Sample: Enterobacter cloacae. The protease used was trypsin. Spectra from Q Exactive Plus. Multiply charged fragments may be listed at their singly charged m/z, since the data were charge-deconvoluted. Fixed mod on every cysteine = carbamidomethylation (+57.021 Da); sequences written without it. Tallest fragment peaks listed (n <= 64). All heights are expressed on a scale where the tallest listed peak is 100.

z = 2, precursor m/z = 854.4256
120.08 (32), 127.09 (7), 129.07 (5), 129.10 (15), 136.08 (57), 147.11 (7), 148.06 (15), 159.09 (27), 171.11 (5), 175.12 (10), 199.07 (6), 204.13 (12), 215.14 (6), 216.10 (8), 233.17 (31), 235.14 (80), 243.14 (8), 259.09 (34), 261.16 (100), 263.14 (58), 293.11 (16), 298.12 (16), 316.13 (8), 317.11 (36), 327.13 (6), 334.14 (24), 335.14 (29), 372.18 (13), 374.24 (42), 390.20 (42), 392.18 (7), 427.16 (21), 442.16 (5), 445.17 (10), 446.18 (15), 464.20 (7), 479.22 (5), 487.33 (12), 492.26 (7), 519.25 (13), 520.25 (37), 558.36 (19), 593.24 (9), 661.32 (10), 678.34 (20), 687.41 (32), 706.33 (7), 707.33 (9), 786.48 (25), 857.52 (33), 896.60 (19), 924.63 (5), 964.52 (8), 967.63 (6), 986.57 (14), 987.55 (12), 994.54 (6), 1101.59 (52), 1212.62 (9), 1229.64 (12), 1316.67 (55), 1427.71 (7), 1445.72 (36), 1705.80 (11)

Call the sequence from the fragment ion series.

A neutral mass of 1706.837 Da follows from the precursor at m/z 854.4256 with charge 2+.

Starting from water plus a proton (19.018), the y series reads from the C-terminus:
y1 147.11: +128.09 = K
y2 204.13: +57.02 = G
y3 261.16: +57.03 = G
y4 374.24: +113.08 = L/I
y5 487.33: +113.09 = L/I
y6 558.36: +71.03 = A
y7 687.41: +129.05 = E
y8 786.48: +99.07 = V
y9 857.52: +71.04 = A
y10 986.57: +129.05 = E
y11 1101.59: +115.02 = D
y12 1229.64: +128.05 = Q
y13 1316.67: +87.03 = S
y14 1445.72: +129.05 = E
From: last y ion; to: whole peptide (MH+); difference: 262.12 = a gap (could be V + Y, in either order)

Here is the b series, read from the N-terminus and starting from a proton (1.007):
b2 263.14: +262.13 = a gap (could be V + Y, in either order)
b3 392.18: +129.04 = E
b4 479.22: +87.04 = S

The steps fix <262.13>ESQDEAVEALLGGK, where a mass stands for residues that they leave open. I and L are not distinguished.

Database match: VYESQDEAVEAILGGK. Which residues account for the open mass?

The gap of 262.13 is VY, calculated 262.132.
The whole peptide comes to 1706.836 Da, against 1706.837 measured.

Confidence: near certain, 99%
Annotated peaks: 147.11 [y1]; 204.13 [y2]; 261.16 [y3]; 374.24 [y4]; 487.33 [y5]; 558.36 [y6]; 687.41 [y7]; 786.48 [y8]; 857.52 [y9]; 986.57 [y10]; 1101.59 [y11]; 1229.64 [y12]; 1316.67 [y13]; 1445.72 [y14]; 263.14 [b2]; 392.18 [b3]; 479.22 [b4]; 129.10 [y1-H2O]; 1212.62 [y12-NH3]; 1427.71 [y14-H2O]; 235.14 [a2]; 171.11 [internal AV]; 216.10 [internal SQ]; 293.11 [internal YE]; 136.08 [imm(Y)]